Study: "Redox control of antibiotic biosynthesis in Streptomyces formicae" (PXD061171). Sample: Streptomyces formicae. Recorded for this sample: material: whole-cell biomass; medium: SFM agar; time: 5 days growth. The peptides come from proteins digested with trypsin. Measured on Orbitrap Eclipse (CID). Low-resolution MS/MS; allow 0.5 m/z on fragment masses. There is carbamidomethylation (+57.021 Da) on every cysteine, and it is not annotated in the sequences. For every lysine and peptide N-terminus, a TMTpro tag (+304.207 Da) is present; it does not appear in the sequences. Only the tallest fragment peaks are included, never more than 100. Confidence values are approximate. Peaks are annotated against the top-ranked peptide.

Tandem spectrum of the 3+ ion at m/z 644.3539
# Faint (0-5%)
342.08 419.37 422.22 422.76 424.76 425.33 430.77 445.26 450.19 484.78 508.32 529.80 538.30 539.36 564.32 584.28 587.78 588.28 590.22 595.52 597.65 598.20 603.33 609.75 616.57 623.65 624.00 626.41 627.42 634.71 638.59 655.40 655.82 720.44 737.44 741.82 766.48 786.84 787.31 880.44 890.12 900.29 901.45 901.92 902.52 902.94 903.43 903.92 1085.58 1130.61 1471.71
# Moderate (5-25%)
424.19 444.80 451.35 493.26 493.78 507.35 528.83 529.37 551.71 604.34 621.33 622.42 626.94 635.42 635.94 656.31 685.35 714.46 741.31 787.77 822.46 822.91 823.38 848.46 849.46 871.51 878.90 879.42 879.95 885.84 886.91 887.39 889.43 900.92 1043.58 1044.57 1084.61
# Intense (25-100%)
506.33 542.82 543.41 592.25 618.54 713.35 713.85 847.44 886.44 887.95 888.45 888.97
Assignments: 506.33: y4; 621.33: y5 +D; 847.44: y7 +PE; 424.19: y7++; 1043.58: y9 +PV; 888.45: b5; 1084.61: b7 +PV; 542.82: b7++; 656.31: b9++ +PE; 713.85: b10++ +D; 822.91: b12++ +FA; 879.42: b13++ +L; 603.33: y5-H2O; 871.51: b5-NH3; 507.35: y4 isotope; 1085.58: b7 isotope
Best candidate: RPSGWPVPEDFALR
Reliability: firm
Other candidates: nothing close
Mods: only the fixed ones; Theoretical neutral mass: 1930.0386 Da; Intensity explained: 30%; Bond coverage: 6 of 13; Protein match: Oxidoreductase YncB (KY5_2485c, A0A291Q7N2); Location: 20-33; Protein's organism: Streptomyces formicae; Measured neutral mass: 1930.040 Da